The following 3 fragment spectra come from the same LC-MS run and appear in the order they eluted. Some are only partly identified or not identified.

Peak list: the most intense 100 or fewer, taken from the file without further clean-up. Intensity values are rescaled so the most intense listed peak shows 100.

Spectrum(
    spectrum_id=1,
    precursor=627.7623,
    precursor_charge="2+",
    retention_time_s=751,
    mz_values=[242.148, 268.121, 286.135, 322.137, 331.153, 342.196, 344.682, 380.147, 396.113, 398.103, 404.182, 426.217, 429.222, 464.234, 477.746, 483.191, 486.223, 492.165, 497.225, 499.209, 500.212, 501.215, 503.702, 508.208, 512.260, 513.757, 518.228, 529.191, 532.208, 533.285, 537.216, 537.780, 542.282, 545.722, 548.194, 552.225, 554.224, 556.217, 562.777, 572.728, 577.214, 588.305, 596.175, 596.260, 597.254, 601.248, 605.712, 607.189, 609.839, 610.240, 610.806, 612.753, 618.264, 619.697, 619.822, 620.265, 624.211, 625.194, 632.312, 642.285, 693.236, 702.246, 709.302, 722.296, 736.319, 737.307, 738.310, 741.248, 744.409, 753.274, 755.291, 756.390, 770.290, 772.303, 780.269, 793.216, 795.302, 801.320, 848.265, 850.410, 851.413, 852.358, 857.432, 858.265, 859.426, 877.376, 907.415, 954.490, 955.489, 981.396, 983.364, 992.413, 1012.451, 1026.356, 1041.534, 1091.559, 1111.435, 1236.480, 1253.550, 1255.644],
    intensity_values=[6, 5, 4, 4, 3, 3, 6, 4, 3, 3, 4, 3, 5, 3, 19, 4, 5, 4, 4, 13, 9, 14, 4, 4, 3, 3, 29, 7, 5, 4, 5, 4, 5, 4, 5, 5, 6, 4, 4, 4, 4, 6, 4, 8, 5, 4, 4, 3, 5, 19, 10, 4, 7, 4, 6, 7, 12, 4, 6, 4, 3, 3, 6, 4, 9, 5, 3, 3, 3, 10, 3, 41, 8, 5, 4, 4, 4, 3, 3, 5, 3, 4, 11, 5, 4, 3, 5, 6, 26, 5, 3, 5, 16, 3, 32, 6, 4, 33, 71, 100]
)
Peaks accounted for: nothing assigned
Likeliest peptide: none found

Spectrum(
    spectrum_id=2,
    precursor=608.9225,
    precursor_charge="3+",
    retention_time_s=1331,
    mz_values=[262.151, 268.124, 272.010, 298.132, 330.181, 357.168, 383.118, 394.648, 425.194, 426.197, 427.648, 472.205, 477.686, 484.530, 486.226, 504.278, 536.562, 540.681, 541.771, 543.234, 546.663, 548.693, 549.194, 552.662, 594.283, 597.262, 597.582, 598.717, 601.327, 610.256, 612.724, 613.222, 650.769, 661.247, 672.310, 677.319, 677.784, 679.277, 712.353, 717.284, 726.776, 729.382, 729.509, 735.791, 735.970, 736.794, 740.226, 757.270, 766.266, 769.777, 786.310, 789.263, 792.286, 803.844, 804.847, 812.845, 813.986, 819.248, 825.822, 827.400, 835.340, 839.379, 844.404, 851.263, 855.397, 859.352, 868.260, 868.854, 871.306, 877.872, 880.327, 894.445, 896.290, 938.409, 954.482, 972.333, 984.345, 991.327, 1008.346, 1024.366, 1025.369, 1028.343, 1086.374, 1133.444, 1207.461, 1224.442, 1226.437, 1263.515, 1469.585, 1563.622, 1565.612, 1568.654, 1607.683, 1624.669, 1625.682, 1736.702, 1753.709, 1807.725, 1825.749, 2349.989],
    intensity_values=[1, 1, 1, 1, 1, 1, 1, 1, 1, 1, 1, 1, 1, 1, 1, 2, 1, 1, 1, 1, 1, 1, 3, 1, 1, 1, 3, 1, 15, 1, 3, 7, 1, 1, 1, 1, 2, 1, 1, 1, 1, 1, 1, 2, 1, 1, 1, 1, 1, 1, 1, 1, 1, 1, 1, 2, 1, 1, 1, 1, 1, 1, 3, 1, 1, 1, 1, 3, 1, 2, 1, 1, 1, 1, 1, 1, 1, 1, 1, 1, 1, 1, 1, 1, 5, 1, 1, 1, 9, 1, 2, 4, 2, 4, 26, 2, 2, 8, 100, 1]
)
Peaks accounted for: 262.151 = y2; 504.278 = y4; 601.327 = y5; 729.382 = y6; 844.404 = y7; 594.283 = y10²⁺; 1624.669 = y14; 812.845 = y14²⁺; 1753.709 = y15; 357.168 = b4; 1224.442 = b11; 1563.622 = b14; 712.353 = y6-NH3; 827.400 = y7-NH3; 541.771 = y9-H2O²⁺; 1607.683 = y14-NH3; 803.844 = y14-H2O²⁺; 1736.702 = y15-NH3; 868.854 = y15-NH3²⁺
Likeliest peptide: AEGVDLSQQDQPLESR with an iron(III) ion in place of three protons (+52.911 Da) (unlocalised), probability 90%
Source protein: Meiotic expression up-regulated protein 14 (PDIGIT_LOCUS8807, A0A9W4XWB3); Taxon: Periconia digitata

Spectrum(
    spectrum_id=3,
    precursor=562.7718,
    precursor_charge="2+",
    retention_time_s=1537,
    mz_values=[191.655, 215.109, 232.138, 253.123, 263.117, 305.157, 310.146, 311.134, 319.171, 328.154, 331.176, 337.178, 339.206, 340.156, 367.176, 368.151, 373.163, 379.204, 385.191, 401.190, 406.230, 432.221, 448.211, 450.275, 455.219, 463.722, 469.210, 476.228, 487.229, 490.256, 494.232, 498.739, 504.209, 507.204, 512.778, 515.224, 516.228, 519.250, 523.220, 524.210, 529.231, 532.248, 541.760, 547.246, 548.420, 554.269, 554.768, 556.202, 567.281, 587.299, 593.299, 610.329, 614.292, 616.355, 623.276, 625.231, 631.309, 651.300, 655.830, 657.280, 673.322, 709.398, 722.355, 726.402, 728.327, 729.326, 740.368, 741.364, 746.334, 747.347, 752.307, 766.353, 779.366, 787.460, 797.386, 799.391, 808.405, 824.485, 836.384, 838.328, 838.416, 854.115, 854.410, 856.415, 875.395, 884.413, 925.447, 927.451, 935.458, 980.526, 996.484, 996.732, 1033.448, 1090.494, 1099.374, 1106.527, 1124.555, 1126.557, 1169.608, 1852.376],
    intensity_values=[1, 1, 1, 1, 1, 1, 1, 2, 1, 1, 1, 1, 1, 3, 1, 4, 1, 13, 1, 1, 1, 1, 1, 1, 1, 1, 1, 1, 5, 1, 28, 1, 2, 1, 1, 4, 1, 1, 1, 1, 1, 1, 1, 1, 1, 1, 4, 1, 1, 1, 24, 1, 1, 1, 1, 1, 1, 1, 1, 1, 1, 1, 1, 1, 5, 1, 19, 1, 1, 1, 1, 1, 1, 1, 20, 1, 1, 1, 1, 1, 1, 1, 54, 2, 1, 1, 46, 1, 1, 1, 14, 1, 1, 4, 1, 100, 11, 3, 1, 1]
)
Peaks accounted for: 232.138 = y2; 379.204 = y3; 494.232 = y4; 593.299 = y5; 740.368 = y6; 797.386 = y7; 854.410 = y8; 925.447 = y9; 996.484 = y10; 532.248 = b6; 631.309 = b7; 722.355 = y6-H2O; 310.146 = b4-H2O; 311.134 = b4-NH3; 368.151 = b5-NH3; 515.224 = b6-NH3; 614.292 = b7-NH3; 728.327 = b8-H2O; 875.395 = b9-H2O; 516.228 = b6-NH3+i; 729.326 = b8-H2O+i
Likeliest peptide: QAAGGFVDFGR, probability 99%
Source protein: Protein phosphatase 2C homolog 2 (PDIGIT_LOCUS11395, A0A9W4XNR0); Taxon: Periconia digitata; Specificity: one end was not made by the enzyme

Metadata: The specimen is from Periconia digitata. Proteomic data were generated to support genome annotation of the fungus Periconia digitata, grown in several liquid media. Mycelium proteins were extracted sequentially with different buffers and analysed by LC-MS/MS. Experimental condition: strain: Y3 (CNCM I-4278); material: mycelium. The enzyme used for digestion was trypsin. Spectra were acquired on timsTOF Pro.